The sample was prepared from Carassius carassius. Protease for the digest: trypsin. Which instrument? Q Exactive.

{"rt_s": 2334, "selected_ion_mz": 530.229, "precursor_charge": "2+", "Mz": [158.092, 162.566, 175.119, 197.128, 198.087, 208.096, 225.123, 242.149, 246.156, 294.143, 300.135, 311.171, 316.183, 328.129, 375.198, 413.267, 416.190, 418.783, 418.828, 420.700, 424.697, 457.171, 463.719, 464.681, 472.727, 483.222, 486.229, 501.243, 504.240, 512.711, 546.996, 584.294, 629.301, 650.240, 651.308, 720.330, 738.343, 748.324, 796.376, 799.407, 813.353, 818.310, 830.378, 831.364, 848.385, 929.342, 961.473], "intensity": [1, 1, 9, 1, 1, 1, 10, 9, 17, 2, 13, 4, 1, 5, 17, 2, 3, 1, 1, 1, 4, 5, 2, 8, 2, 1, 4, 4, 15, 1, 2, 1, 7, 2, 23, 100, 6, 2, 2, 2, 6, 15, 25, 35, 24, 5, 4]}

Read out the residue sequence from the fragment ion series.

The precursor appears at m/z 530.229 with charge 2+; its neutral mass is 1058.443 Da.

y ions in order from the C-terminus, measured from water plus a proton (19.018):
y1 175.119: +156.101 = R
y2 246.156: +71.037 = A
y3 375.198: +129.042 = E
y4 504.240: +129.042 = E
y5 651.308: +147.068 = F
y6 818.310: +167.002 = S(+79.97)
End of the y ladder to MH+: 241.14 = possibly L/I + Q (order not shown)

Together the steps give <241.14>S(+79.97)FEEAR, with each open stretch written as its mass.

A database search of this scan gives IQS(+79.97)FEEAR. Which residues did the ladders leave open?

241.14: IQ, 241.143 by calculation
Peptide mass: 1058.443 Da (calculated).

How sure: 99%
Annotation: 720.330 is y6-H3PO4, 848.385 is y7-H3PO4, 651.308 is y5, 375.198 is y3, 246.156 is y2, 818.310 is y6, 504.240 is y4, 225.123 is b2-NH3, 242.149 is b2, 175.119 is y1, 464.681 is y7-H2O 2+, 929.342 is y7-NH3, 311.171 is b3-H3PO4, 486.229 is y4-H2O, 424.697 is y7-H3PO4 2+, 158.092 is y1-NH3